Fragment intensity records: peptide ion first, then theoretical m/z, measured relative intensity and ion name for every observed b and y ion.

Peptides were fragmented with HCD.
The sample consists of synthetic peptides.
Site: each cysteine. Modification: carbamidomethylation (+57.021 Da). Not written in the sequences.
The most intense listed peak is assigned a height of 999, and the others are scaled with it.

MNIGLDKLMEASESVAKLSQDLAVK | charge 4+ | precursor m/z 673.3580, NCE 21
147.1128	4	y1
246.0907	133	b2
359.1747	55	b3
380.7136	3	y7 2+
416.1962	5	b4
430.3024	4	y4
443.2468	5	b8 2+
463.2646	3	y13 3+
492.2752	8	y14 3+
501.3031	4	y9 2+
508.7670	11	b9 2+
515.9543	6	y15 3+
529.2803	5	b5
536.8217	10	y10 2+
558.9684	4	y16 3+
573.2883	14	b10 2+
586.3559	10	y11 2+
602.6486	13	y17 3+
608.8069	15	b11 2+
629.8719	45	y12 2+
644.3073	5	b6
652.3229	11	b12 2+
673.3481	999	b19 3+
683.0416	3	y19 3+
694.3932	40	y13 2+
716.8442	3	b13 2+
721.3840	31	y20 3+
737.9092	65	y14 2+
759.0786	28	y21 3+
760.4199	6	y7
772.4022	7	b7
773.4278	61	y15 2+
778.0858	297	y22 3+
815.7805	190	y23 3+
837.9491	64	y16 2+
848.7731	3	b24 3+
853.7948	97	y24 3+
885.4863	13	b8
903.4693	24	y17 2+
960.0114	3	y18 2+
1016.5267	6	b9
1145.5693	4	b10
1216.6064	3	b11

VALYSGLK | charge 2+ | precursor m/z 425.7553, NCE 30
147.1128	185	y1
171.1128	558	b2
317.2183	332	y3
447.2602	19	b4
534.2922	46	b5
680.3978	999	y6
704.3978	29	b7

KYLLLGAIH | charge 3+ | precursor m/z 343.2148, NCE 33
156.0768	999	y1
170.6026	11	y3 2+
199.1133	5	y4 2+
255.6554	7	y5 2+
269.1608	159	y2
292.1656	41	b2
340.1979	39	y3
397.2194	285	y4
405.2496	187	b3
510.3035	35	y5
518.3337	179	b4

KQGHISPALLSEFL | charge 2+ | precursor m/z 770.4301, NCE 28
132.1019	89	y1
257.1608	19	b2
279.1703	958	y2
314.1823	10	b3
408.2129	71	y3
410.2272	121	b8 2+
451.2412	99	b4
466.7693	523	b9 2+
495.2449	123	y4
523.3113	722	b10 2+
564.3253	367	b5
566.8273	447	b11 2+
608.3290	165	y5
613.8426	73	y11 2+
631.3486	999	b12 2+
651.3573	300	b6
704.8828	798	b13 2+
721.4131	24	y6
748.4100	12	b7
819.4471	165	b8
889.5029	125	y8
932.5312	453	b9
976.5350	60	y9
1045.6152	539	b10
1132.6473	150	b11
1261.6899	312	b12

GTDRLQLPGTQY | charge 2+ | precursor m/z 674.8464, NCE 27
159.0764	8	b2
182.0812	58	y1
274.1034	1	b3
310.1397	135	y2
336.1772	6	b6 2+
392.7192	21	b7 2+
411.1874	36	y3
430.2045	30	b4
441.2456	54	b8 2+
468.2089	11	y4
469.7563	29	b9 2+
520.2802	89	b10 2+
543.2885	39	b5
565.2617	896	y5
584.3094	114	b11 2+
671.3471	245	b6
678.3457	108	y6
784.4312	999	b7
806.4043	3	y7
881.4839	19	b8
938.5054	62	b9
1039.5531	149	b10
1075.5895	2	y9
1167.6117	39	b11
1190.6165	5	y10

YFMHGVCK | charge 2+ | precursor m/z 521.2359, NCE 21
147.1128	173	y1
300.6497	58	y5 2+
307.1435	196	y2
311.1390	709	b2
366.1700	438	y6 2+
406.2119	40	y3
439.7042	368	y7 2+
442.1795	90	b3
448.1831	20	b7 2+
463.2333	427	y4
579.2384	209	b4
600.2922	561	y5
636.2599	44	b5
731.3327	999	y6
735.3283	161	b6
878.4011	155	y7
895.3589	173	b7

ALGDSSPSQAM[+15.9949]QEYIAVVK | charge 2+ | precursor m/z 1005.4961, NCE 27
147.1128	71	y1
185.1284	65	b2
242.1499	20	b3
246.1812	201	y2
345.2496	137	y3
357.1768	110	b4
416.2867	269	y4
444.2089	54	b5
529.3708	90	y5
531.2409	186	b6
548.7890	6	y9 2+
628.2937	15	b7
648.3369	14	y11 2+
691.8528	19	y12 2+
692.4341	97	y6
715.3257	29	b8
740.3792	999	y13 2+
783.8953	201	y14 2+
821.4767	63	y7
827.4113	67	y15 2+
843.3843	68	b9
884.9247	14	y16 2+
913.4355	140	y17 2+
914.4214	59	b10
949.5353	93	y8
969.9775	37	y18 2+
1061.4568	27	b11
1096.5707	173	y9
1167.6078	250	y10
1189.5154	13	b12
1295.6664	80	y11
1318.5580	31	b13
1382.6985	83	y12
1479.7512	649	y13
1481.6213	51	b14
1566.7832	102	y14
1594.7053	38	b15
1653.8153	40	y15
1665.7424	29	b16
1764.8109	28	b17
1768.8422	6	y16
1825.8636	16	y17
1863.8793	8	b18